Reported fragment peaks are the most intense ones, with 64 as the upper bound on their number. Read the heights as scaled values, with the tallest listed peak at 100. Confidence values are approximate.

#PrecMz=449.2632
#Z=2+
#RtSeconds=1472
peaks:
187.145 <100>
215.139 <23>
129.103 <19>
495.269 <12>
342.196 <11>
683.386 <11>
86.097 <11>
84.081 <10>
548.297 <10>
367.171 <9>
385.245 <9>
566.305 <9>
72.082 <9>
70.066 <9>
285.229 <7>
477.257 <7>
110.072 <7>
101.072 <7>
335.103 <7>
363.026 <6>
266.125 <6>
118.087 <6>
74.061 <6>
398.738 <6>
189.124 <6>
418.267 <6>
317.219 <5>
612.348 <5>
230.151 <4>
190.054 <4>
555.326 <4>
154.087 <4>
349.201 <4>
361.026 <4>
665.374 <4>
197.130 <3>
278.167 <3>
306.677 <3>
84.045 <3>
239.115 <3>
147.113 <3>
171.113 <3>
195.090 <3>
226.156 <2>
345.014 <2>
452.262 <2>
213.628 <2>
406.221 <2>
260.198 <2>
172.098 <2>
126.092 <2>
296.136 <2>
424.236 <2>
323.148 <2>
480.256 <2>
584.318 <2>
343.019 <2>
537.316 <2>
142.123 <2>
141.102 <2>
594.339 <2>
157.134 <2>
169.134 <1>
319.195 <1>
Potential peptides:
* TLAGHTKAV (99%)
Modified residues: none
Elemental formula: C39H68N12O12
Protein match: WD repeat-containing protein 5 (WDR5, P61964)
Position in protein: 40-48
Precursor neutral mass: 896.512 Da
Order taken from the database: none
Peaks accounted for:
187.145 → a2
215.139 → b2
342.196 → y7^2
683.386 → y7
86.097 → immonium L/I
84.081 → immonium K-NH3
367.171 → AGHT internal
72.082 → immonium V
110.072 → immonium H
266.125 → AGH internal
118.087 → y1
74.061 → a1
398.738 → y8^2
189.124 → y2
418.267 → y4
317.219 → y3
612.348 → y6
230.151 → TK internal
555.326 → y5
665.374 → y7-H2O
197.130 → b2-H2O
278.167 → y5^2
306.677 → y6^2
239.115 → HT internal
171.113 → y2-H2O
195.090 → GH internal
452.262 → a5
296.136 → GHT internal
480.256 → b5
537.316 → y5-H2O
594.339 → y6-H2O

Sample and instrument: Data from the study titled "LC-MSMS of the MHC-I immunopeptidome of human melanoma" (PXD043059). The material is from Homo sapiens. Sample conditions: extract: MHC class I immunoprecipitated peptides. The peptides were analyzed without enzymatic digestion. Instrument: orbitrap.